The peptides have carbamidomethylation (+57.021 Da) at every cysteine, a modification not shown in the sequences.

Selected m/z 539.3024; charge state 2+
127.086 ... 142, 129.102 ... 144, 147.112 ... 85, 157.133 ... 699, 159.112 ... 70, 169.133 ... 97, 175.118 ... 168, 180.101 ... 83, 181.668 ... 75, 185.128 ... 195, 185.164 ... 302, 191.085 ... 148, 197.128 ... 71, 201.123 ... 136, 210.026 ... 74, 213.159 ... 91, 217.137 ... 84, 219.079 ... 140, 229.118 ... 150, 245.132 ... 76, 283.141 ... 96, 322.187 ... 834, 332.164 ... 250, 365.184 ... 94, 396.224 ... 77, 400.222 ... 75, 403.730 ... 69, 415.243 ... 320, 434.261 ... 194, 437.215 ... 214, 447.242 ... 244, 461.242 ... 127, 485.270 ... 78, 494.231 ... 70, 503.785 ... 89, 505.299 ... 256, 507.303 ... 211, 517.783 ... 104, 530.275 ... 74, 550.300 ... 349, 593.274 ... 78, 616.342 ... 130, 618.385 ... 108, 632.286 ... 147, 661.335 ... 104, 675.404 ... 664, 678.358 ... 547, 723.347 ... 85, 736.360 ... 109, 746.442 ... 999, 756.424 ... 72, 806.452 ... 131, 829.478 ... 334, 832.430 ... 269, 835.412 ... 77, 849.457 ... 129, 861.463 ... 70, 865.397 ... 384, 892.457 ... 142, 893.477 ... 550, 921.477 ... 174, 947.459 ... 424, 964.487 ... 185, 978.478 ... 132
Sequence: ALM[Oxidation]AGLASSLK (prob. 0.99)
Modifications: oxidation on M3
Molecular formula: C46H84N12O15S
Calculated mass: 1076.5900 Da
Matched intensity: 42%
Observed mass: 1076.590 Da
Stretches of unproven order: S8-L10
Fragment ions: 746.442 y8, 157.133 a2, 675.404 y7, 893.477 y9, 829.478 y9-CH4SO, 415.243 y9-CH4SO²⁺, 505.299 y5, 332.164 b3, 447.242 y9²⁺, 507.303 parent-CH4SO²⁺, 185.128 b2, 434.261 y4, 129.102 y1-H2O, 618.385 y6, 503.785 y10²⁺, 147.112 y1, 396.224 b5-CH4SO

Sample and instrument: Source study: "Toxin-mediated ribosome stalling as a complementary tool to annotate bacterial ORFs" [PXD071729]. Origin (species): Mycobacterium tuberculosis H37Rv. Proteolytic enzyme: trypsin. Measured on Orbitrap Eclipse.